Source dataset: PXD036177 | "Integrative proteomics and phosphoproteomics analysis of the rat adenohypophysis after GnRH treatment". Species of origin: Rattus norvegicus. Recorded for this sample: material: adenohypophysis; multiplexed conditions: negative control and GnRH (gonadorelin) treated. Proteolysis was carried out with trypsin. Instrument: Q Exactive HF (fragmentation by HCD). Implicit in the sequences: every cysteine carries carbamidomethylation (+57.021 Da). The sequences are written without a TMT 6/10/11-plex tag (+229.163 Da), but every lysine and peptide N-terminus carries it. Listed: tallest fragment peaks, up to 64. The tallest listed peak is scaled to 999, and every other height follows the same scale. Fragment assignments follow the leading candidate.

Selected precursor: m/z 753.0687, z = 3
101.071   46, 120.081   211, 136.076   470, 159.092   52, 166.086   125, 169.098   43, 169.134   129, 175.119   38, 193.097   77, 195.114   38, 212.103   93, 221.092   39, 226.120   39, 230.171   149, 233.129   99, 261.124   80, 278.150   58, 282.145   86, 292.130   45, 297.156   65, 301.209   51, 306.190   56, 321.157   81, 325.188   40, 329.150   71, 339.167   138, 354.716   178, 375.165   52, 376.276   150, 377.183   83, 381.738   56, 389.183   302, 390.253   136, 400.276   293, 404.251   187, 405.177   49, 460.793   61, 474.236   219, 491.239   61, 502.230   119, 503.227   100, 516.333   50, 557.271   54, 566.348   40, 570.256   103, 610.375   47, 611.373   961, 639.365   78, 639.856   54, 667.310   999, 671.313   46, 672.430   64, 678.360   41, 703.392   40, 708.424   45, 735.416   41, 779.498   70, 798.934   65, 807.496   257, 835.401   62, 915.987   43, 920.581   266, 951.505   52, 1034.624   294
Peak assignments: [(166.086, "y1"), (329.150, "y2"), (570.256, "y5"), (667.310, "y6"), (835.401, "y8"), (301.209, "b1"), (400.276, "b2"), (611.373, "b4"), (708.424, "b5"), (807.496, "b6"), (920.581, "b7"), (1034.624, "b8"), (779.498, "a6"), (169.098, "PA internal"), (193.097, "GY-CO internal"), (195.114, "PP internal"), (212.103, "PN internal"), (221.092, "GY internal"), (226.120, "QP internal"), (233.129, "PY-CO internal"), (261.124, "PY internal"), (282.145, "PPS internal"), (292.130, "YQ internal"), (297.156, "QPA internal"), (325.188, "INP internal"), (339.167, "PPSG internal"), (375.165, "NPY internal"), (389.183, "PYQ internal"), (405.177, "PSGY internal"), (502.230, "PPSGY internal"), (503.227, "NPYQ internal"), (557.271, "PYQPA internal"), (101.071, "immonium Q"), (120.081, "immonium F"), (136.076, "immonium Y"), (230.171, "cleaved tag")]
Candidates: {"AVPNPVINPYQPAPPSGYF": "high"}
Elemental formula: C105[13C]4H158N23[15N]O28
Calculated monoisotopic mass: 2256.1782 Da
Bond coverage: 12 of 18
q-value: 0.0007
Protein match: Polyadenylate-binding protein 1 (Pabpc1, Q9EPH8)
Species: Rattus norvegicus
Residues the ladder does not order: P3-N4, P9-Q11, P12-A13, P15-G17